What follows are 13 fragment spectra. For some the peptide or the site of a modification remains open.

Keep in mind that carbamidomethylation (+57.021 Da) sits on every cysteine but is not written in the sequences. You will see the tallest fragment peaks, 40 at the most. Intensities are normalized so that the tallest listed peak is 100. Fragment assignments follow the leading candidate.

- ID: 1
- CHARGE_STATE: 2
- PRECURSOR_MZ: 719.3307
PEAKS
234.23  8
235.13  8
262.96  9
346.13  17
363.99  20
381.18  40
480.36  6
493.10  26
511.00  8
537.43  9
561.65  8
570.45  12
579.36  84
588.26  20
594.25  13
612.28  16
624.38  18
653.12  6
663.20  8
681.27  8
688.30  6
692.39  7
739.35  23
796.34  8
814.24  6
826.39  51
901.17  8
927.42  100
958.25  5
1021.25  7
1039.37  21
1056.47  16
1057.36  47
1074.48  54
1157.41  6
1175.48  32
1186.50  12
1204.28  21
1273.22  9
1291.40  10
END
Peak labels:
* 234.23 = y2 +SK
* 381.18 = y3 +F
* 480.36 = y4 +V
* 537.43 = y5 +G
* 624.38 = y6 +S
* 739.35 = y7 +D
* 826.39 = y8 +S
* 927.42 = y9 +T
* 1074.48 = y10 +F
* 1175.48 = y11 +T
* 588.26 = y11++
* 262.96 = b2 +DF
* 363.99 = b3 +T
* 511.00 = b4 +F
* 612.28 = b5 +T
* 814.24 = b7 +SD
* 901.17 = b8 +S
* 958.25 = b9 +G
* 1057.36 = b10 +V
* 1204.28 = b11 +F
* 1291.40 = b12 +S
* 1056.47 = y10-H2O
* 1157.41 = y11-H2O
* 579.36 = y11-H2O++
* 346.13 = b3-H2O
* 493.10 = b4-H2O
* 594.25 = b5-H2O
* 681.27 = b6-H2O
* 796.34 = b7-H2O
* 1039.37 = b10-H2O
* 1186.50 = b11-H2O
Leading candidate: DFTFTSDSGVFSK
How sure: 99%
Matched intensity: 91% | Bonds covered: 11 of 12 | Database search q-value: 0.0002 | Source protein: Uncharacterized protein YbxB (ybxB, P37872) | Observed mass: 1436.647 Da

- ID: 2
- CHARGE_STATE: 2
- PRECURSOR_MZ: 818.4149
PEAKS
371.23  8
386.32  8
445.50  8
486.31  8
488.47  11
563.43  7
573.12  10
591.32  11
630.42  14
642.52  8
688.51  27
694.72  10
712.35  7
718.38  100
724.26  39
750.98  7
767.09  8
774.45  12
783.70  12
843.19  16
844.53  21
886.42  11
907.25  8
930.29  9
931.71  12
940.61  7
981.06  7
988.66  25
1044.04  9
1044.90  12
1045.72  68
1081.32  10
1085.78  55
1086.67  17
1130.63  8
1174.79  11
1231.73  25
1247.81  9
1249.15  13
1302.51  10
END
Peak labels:
* 488.47 = y4
* 688.51 = y6 +TV
* 844.53 = y8 +GV
* 931.71 = y9 +S
* 988.66 = y10 +G
* 1045.72 = y11 +G
* 1174.79 = y12 +E
* 1231.73 = y13 +G
* 591.32 = b6
* 1247.81 = b14
* 371.23 = y3-H2O
* 573.12 = b6-H2O
* 630.42 = b7-H2O
* 774.45 = b9-H2O
* 1130.63 = b13-H2O
* 563.43 = a6
Leading candidate: FGEAGEGGSGVTVVELK
How sure: 99%
Matched intensity: 41% | Bonds covered: 9 of 16 | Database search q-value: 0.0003 | Source protein: Putative endonuclease MutS2 (mutSB, P94545) | Observed mass: 1634.815 Da

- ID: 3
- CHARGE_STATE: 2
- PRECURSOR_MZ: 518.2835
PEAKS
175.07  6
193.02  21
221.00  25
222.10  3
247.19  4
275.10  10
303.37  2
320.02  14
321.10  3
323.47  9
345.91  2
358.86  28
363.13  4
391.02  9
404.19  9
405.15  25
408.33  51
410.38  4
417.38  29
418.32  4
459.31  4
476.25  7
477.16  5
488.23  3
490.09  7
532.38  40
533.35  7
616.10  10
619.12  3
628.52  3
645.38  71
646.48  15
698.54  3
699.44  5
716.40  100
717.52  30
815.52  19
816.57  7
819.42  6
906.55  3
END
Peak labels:
* 175.07 = y1 +R
* 303.37 = y2 +K
* 417.38 = y3 +N
* 532.38 = y4 +D
* 645.38 = y5 +L
* 323.47 = y5++
* 716.40 = y6 +A
* 358.86 = y6++
* 815.52 = y7 +V
* 408.33 = y7++
* 221.00 = b2 +GY
* 320.02 = b3 +V
* 391.02 = b4 +A
* 619.12 = b6 +LD
* 698.54 = y6-H2O
* 699.44 = y6-NH3
* 193.02 = a2
* 363.13 = a4
* 476.25 = a5
* 418.32 = y3 13C
* 533.35 = y4 13C
* 646.48 = y5 13C
* 717.52 = y6 13C
* 816.57 = y7 13C
Leading candidate: GYVALDNKR
How sure: 99%
Matched intensity: 84% | Bonds covered: 7 of 8 | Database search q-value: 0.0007 | Source protein: DNA topoisomerase 1 (topA, P39814) | Observed mass: 1034.552 Da

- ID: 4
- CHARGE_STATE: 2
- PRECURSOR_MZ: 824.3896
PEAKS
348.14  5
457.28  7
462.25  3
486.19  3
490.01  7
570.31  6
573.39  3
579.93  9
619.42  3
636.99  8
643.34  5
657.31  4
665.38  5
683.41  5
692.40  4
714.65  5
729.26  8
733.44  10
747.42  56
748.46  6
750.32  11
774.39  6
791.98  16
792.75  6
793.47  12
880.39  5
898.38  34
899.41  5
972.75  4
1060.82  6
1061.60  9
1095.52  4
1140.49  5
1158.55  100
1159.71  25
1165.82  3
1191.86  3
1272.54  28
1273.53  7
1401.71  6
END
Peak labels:
* 457.28 = y3 +M[Oxidation]YK
* 657.31 = y5 +SL
* 898.38 = y8 +SPG
* 1061.60 = y9 +Y
* 1158.55 = y10 +P
* 579.93 = y10++
* 1272.54 = y11 +N
* 636.99 = y11++
* 1401.71 = y12 +E
* 750.32 = b6
* 793.47 = y7-H2O
* 880.39 = y8-H2O
* 1140.49 = y10-H2O
* 733.44 = b6-NH3
* 348.14 = a3
* 462.25 = a4
* 899.41 = y8 13C
* 1159.71 = y10 13C
* 1273.53 = y11 13C
Leading candidate: FVENPYSPGSLM[Oxidation]YK
How sure: 99%
Matched intensity: 64% | Bonds covered: 7 of 13 | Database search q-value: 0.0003 | Source protein: Surfactin synthase subunit 2 (srfAB, Q04747) | Observed mass: 1646.765 Da

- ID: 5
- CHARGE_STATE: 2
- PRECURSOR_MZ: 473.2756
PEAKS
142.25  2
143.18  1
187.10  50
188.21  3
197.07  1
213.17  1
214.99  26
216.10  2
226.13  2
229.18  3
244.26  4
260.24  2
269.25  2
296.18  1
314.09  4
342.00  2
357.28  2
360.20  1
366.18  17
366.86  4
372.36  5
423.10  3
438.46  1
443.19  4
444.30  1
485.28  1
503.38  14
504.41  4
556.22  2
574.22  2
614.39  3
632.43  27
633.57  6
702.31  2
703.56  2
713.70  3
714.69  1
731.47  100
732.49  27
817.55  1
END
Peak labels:
* 244.26 = y2 +PK
* 372.36 = y3 +K
* 503.38 = y4 +M
* 632.43 = y5 +E
* 731.47 = y6 +V
* 366.18 = y6++
* 214.99 = b2 +TI
* 314.09 = b3 +V
* 443.19 = b4 +E
* 226.13 = y2-H2O
* 614.39 = y5-H2O
* 187.10 = a2
* 444.30 = b4 13C
* 504.41 = y4 13C
* 633.57 = y5 13C
* 732.49 = y6 13C
Leading candidate: TIVEMKPK
How sure: 99%
Matched intensity: 86% | Bonds covered: 5 of 7 | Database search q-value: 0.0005 | Source protein: 23S rRNA (uracil-C(5))-methyltransferase RlmCD (rlmCD, O31503) | Observed mass: 944.537 Da

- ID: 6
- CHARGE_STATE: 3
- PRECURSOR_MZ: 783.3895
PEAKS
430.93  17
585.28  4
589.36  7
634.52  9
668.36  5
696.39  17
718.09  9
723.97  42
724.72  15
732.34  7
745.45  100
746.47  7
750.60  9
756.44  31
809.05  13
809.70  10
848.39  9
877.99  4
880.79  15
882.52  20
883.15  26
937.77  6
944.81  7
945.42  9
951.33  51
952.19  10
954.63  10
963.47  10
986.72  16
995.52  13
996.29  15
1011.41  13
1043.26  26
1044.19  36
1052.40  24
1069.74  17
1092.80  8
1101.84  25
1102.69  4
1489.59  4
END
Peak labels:
* 589.36 = y5
* 809.05 = y14++
* 882.52 = y15++ +F
* 951.33 = y16++ +H
* 634.52 = y16+++
* 696.39 = y18+++ +GQ
* 585.28 = b5
* 732.34 = b6 +F
* 880.79 = b15++
* 945.42 = b16++ +E
* 995.52 = b17++ +T
* 1052.40 = b18++ +I
* 1101.84 = b19++ +V
* 756.44 = y13-H2O++
* 986.72 = b17-H2O++
* 1092.80 = b19-H2O++
* 1043.26 = b18-H2O++ or y18++
Leading candidate: DM[Oxidation]GQHFSNLITIDRDETIVK
How sure: 99%
Matched intensity: 43% | Bonds covered: 9 of 19 | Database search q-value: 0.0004 | Source protein: DNA topoisomerase 4 subunit A (parC, Q45066) | Observed mass: 2347.147 Da

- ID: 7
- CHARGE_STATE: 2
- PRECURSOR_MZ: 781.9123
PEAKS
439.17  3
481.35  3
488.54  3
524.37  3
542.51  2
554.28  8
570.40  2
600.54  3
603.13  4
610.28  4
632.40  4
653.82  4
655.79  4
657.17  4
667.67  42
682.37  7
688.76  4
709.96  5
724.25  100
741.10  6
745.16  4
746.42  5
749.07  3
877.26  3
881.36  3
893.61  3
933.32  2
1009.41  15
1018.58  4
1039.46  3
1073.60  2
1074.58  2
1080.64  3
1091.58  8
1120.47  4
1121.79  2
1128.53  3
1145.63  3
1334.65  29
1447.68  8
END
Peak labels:
* 554.28 = y5
* 682.37 = y6 +Q
* 1039.46 = y9 +TQQ
* 524.37 = b6
* 881.36 = b9 +TQQ
* 1009.41 = b10 +Q
* 1334.65 = b13 +PDI
* 1447.68 = b14 +L
* 439.17 = y4-H2O
* 1120.47 = y10-H2O
Leading candidate: AAANPVTQQQPDILP
How sure: 90%
Matched intensity: 25% | Bonds covered: 5 of 14 | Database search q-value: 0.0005 | Source protein: Gamma-aminobutyric acid permease (gabP, P46349) | Observed mass: 1561.810 Da

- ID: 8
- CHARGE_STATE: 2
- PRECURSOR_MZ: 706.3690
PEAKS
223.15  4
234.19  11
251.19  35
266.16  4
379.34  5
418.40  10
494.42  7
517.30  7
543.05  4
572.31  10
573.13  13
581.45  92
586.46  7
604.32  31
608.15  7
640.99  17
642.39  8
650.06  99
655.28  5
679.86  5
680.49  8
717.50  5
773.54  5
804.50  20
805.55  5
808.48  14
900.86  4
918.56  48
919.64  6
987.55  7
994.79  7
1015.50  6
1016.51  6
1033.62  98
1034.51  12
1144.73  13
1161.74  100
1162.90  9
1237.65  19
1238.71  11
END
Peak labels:
* 418.40 = y3 +QDR
* 604.32 = y5 +SV
* 717.50 = y6 +I
* 804.50 = y7 +S
* 918.56 = y8 +N
* 1033.62 = y9 +D
* 1161.74 = y10 +K
* 581.45 = y10++
* 650.06 = y11++ +H
* 251.19 = b2 +IH
* 379.34 = b3 +K
* 494.42 = b4 +D
* 808.48 = b7 +NSI
* 994.79 = b9 +SV
* 1237.65 = b11 +QD
* 586.46 = y5-H2O
* 1015.50 = y9-H2O
* 1144.73 = y10-NH3
* 572.31 = y10-H2O++
* 640.99 = y11-H2O++
* 234.19 = b2-NH3
* 223.15 = a2
* 805.55 = y7 13C
* 919.64 = y8 13C
* 1034.51 = y9 13C
* 1162.90 = y10 13C
* 1238.71 = b11 13C
Leading candidate: IHKDNSISVQDR
How sure: 99%
Matched intensity: 89% | Bonds covered: 9 of 11 | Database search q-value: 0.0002 | Source protein: DNA topoisomerase 4 subunit B (parE, Q59192) | Observed mass: 1410.723 Da

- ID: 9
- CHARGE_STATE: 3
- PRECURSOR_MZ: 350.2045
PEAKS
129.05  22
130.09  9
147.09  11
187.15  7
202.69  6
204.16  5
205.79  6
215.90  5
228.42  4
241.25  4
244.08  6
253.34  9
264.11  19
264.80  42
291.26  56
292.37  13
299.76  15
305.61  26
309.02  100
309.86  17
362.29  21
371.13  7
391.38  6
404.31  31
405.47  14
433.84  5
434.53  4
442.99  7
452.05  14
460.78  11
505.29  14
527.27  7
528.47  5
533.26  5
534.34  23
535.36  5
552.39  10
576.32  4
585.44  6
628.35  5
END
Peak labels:
* 147.09 = y1 +K
* 204.16 = y2 +G
* 291.26 = y3 +S
* 404.31 = y4 +L
* 202.69 = y4++
* 505.29 = y5 +T
* 253.34 = y5++
* 576.32 = y6 +A
* 460.78 = y9++ +KSE
* 187.15 = y2-NH3
* 129.05 = y1-H2O or b2++
* 452.05 = b9++ or y9-H2O++
Leading candidate: KKSEATLSGK
How sure: 99%
Matched intensity: 33% | Bonds covered: 7 of 9 | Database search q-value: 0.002 | Source protein: DNA topoisomerase 4 subunit B (parE, Q59192) | Observed mass: 1047.592 Da

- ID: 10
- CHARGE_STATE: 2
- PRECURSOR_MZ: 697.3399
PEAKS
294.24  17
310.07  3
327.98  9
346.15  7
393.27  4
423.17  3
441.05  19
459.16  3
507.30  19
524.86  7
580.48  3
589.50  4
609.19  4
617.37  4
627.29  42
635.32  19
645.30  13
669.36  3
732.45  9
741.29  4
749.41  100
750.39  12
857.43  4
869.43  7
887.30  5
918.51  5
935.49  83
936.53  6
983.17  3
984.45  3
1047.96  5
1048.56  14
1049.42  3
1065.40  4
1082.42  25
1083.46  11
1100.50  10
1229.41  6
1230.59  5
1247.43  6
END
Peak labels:
* 294.24 = y2 +FK
* 393.27 = y3 +V
* 507.30 = y4 +N
* 635.32 = y5 +Q
* 749.41 = y6 +N
* 935.49 = y7 +W
* 1048.56 = y8 +L
* 524.86 = y8++
* 589.50 = y9++ +E
* 346.15 = b3 +ESE
* 459.16 = b4 +L
* 645.30 = b5 +W
* 887.30 = b7 +NQ
* 1100.50 = b9 +NV
* 1247.43 = b10 +F
* 732.45 = y6-NH3
* 918.51 = y7-NH3
* 327.98 = b3-H2O
* 441.05 = b4-H2O
* 627.29 = b5-H2O
* 741.29 = b6-H2O
* 869.43 = b7-H2O
* 984.45 = b8-NH3
* 1082.42 = b9-H2O
* 750.39 = y6 13C
* 936.53 = y7 13C
* 1049.42 = y8 13C
Leading candidate: ESELWNQNVFK
How sure: 99%
Matched intensity: 89% | Bonds covered: 9 of 10 | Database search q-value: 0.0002 | Source protein: Type II restriction enzyme BsuMI component YdiS (ydiS, O34885) | Observed mass: 1392.665 Da

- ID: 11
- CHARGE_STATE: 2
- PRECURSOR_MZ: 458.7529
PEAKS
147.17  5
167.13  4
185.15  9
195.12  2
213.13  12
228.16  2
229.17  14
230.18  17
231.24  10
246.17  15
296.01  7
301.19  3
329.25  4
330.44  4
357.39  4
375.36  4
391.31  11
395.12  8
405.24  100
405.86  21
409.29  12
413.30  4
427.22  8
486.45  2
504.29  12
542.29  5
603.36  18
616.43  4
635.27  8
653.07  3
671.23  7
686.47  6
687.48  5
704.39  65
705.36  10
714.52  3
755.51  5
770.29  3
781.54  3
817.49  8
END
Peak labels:
* 147.17 = y1 +K
* 246.17 = y2 +V
* 375.36 = y3 +E
* 603.36 = y5 +LD
* 427.22 = b4
* 542.29 = b5 +D
* 671.23 = b6 +E
* 770.29 = b7 +V
* 228.16 = y2-H2O
* 229.17 = y2-NH3
* 409.29 = b4-H2O
Leading candidate: EALLDEVK
How sure: 98%
Matched intensity: 21% | Bonds covered: 5 of 7 | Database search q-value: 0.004 | Source protein: Probable metal-binding protein YrpE (yrpE, O05410) | Observed mass: 915.491 Da

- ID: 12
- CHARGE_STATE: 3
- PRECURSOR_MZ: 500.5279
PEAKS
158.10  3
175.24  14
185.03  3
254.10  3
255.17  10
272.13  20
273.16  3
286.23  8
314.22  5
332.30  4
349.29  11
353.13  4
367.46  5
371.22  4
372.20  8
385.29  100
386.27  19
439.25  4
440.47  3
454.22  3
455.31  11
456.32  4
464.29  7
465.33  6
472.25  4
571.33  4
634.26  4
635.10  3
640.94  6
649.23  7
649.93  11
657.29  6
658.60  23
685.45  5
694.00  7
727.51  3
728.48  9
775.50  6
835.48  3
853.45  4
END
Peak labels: none made
Leading candidate: not identified
Observed mass: 1498.562 Da

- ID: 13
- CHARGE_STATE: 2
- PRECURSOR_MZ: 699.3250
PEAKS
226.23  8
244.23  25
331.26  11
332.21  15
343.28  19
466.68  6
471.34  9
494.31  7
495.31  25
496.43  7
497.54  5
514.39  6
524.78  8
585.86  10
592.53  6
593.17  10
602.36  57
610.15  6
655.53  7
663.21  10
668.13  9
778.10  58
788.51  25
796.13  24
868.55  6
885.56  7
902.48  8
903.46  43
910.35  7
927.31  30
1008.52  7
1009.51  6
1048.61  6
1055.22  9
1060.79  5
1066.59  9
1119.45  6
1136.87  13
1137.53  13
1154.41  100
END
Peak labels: none made
Leading candidate: none found
Observed mass: 1396.635 Da

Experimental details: Species sampled: Bacillus subtilis subsp. subtilis str. 168. Proteins were digested with trypsin. The instrument was Q Exactive Plus. The fragment scans are low resolution (about ±0.5 m/z).